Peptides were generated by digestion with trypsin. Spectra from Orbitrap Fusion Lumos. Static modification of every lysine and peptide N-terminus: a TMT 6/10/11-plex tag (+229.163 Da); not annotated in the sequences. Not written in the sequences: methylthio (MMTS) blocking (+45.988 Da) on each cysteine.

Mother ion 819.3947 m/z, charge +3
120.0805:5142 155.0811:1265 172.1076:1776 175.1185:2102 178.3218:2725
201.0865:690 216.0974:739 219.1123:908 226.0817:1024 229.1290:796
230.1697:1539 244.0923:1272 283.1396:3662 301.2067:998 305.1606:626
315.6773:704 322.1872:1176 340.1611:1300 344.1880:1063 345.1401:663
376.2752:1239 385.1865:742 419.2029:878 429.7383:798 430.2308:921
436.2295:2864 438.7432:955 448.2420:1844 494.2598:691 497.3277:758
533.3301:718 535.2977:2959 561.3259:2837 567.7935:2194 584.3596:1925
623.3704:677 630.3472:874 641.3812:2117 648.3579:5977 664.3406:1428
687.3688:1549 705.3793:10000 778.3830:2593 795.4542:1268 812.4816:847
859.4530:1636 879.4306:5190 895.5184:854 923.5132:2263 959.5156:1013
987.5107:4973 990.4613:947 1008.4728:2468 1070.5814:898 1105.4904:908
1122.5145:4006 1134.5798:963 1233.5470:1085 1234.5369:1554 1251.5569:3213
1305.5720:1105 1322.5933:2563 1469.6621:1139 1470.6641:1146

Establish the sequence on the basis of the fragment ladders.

The neutral mass calculated from the precursor m/z 819.3947 and charge 3+ is 2455.162 Da.

y series, reading in from the C-terminus, initial value water plus a proton (19.018):
y1 175.1185: +156.1007 = R
y2 322.1872: +147.0687 = F
y3 436.2295: +114.0423 = N
y4 535.2977: +99.0682 = V
y5 664.3406: +129.0429 = E
y6 778.3830: +114.0424 = N
y7 879.4306: +101.0476 = T
y8 1008.4728: +129.0422 = E
y9 1122.5145: +114.0417 = N
y10 1251.5569: +129.0424 = E
y11 1322.5933: +71.0364 = A
y12 1469.6621: +147.0688 = F
MH+ minus the last y ion: 986.51 = a stretch of undetermined residues

b series, read from the N-terminus, beginning at a proton (1.007):
b1 301.2067: +300.1994 = A with the terminal +229.16
b2 448.2420: +147.0353 = M(+15.99)
b3 561.3259: +113.0839 = L/I
b4 648.3579: +87.0320 = S
b5 705.3793: +57.0214 = G
b7 859.4530: +154.0737 = a mass that would fit G + P
b8 987.5107: +128.0577 = Q
b9 1134.5798: +147.0691 = F

Combined: AM(+15.99)LSG[154.0737]QFAENETNEVNFR. These steps give only the mass of each gap. L is written for L/I.

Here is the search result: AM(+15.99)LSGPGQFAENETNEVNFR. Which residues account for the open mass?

154.0737: PG, 154.074 by calculation
Its calculated mass is 2455.164 Da, and the precursor gives 2455.162.

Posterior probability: 0.99
Assigned peaks: 120.0805: immonium F, 155.0811: internal GP, 175.1185: y1, 201.0865: internal AE, 216.0974: internal TN, 219.1123: internal FA, 226.0817: internal EN-H2O, 230.1697: whole tag, 244.0923: internal EN, 283.1396: internal PGQ, 301.2067: b1, 305.1606: y2-NH3, 322.1872: y2, 340.1611: internal GPGQ, 345.1401: internal NET, 419.2029: y3-NH3, 430.2308: b2-H2O, 436.2295: y3, 448.2420: b2, 497.3277: b3-CH4SO, 533.3301: a3, 535.2977: y4, 561.3259: b3, 584.3596: b4-CH4SO, 630.3472: b4-H2O, 641.3812: b5-CH4SO, 648.3579: b4, 664.3406: y5, 687.3688: b5-H2O, 705.3793: b5, 778.3830: y6, 795.4542: b7-CH4SO, 859.4530: b7, 879.4306: y7, 923.5132: b8-CH4SO, 959.5156: a8, 987.5107: b8, 990.4613: y8-H2O, 1008.4728: y8, 1070.5814: b9-CH4SO, 1105.4904: y9-NH3, 1122.5145: y9, 1134.5798: b9, 1233.5470: y10-H2O, 1234.5369: y10-NH3, 1251.5569: y10, 1305.5720: y11-NH3, 1322.5933: y11, 1469.6621: y12, 1470.6641: y12+i